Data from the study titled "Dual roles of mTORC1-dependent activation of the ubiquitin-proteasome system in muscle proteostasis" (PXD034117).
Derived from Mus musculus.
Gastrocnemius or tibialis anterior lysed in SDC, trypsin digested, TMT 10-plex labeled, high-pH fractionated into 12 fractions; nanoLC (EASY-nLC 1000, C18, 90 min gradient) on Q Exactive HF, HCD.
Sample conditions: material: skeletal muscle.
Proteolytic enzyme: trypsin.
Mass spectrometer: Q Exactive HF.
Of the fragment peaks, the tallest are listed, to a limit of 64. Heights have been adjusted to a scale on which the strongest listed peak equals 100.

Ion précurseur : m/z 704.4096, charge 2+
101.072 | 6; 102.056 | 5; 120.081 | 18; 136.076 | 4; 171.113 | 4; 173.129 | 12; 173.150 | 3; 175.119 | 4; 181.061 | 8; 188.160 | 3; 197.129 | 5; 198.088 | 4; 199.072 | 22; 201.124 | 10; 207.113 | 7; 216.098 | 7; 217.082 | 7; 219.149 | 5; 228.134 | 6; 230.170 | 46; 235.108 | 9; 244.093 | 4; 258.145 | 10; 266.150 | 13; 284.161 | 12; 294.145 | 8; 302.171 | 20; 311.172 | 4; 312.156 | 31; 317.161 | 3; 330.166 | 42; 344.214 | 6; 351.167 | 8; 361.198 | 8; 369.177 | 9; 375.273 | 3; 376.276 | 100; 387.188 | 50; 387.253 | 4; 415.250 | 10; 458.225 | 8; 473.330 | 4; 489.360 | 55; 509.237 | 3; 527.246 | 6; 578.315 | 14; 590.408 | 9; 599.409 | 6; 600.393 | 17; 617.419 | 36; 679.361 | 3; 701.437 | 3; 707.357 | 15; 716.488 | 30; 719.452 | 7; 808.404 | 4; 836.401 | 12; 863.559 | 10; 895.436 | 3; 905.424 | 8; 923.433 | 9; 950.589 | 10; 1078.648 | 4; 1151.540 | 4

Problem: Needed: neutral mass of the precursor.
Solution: Subtract 1.00728 from the m/z and multiply the result by 2: 1406.805 Da.

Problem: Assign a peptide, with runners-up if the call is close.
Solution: (ac)-SSLGASFVQIK(tmt)
Estimated probability: 99%

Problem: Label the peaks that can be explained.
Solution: 376.276 is y1; 489.360 is y2; 617.419 is y3; 716.488 is y4; 863.559 is y5; 950.589 is y6; 1078.648 is y8; 217.082 is b2; 330.166 is b3; 387.188 is b4; 458.225 is b5; 599.409 is y3-H2O; 600.393 is y3-NH3; 199.072 is b2-H2O; 312.156 is b3-H2O; 369.177 is b4-H2O; 527.246 is b6-H2O; 102.056 is a1; 302.171 is a3; 171.113 is int LG; 173.129 is int SL-CO; 198.088 is int GAS-H2O; 201.124 is int SL; 207.113 is int SF-CO; 216.098 is int GAS; 228.134 is int VQ; 235.108 is int SF; 258.145 is int SLG; 101.072 is Q immonium; 120.081 is F immonium; 230.170 is whole tag
Another precursor seems to contribute: (tmt)-NAYEESLDQLETLK(tmt)/3 at m/z 704.38, with 415.250 is b2; 578.315 is b3; 590.408 is y3; 707.357 is b4; 719.452 is y4; 836.401 is b5; 923.433 is b6; 1151.540 is b8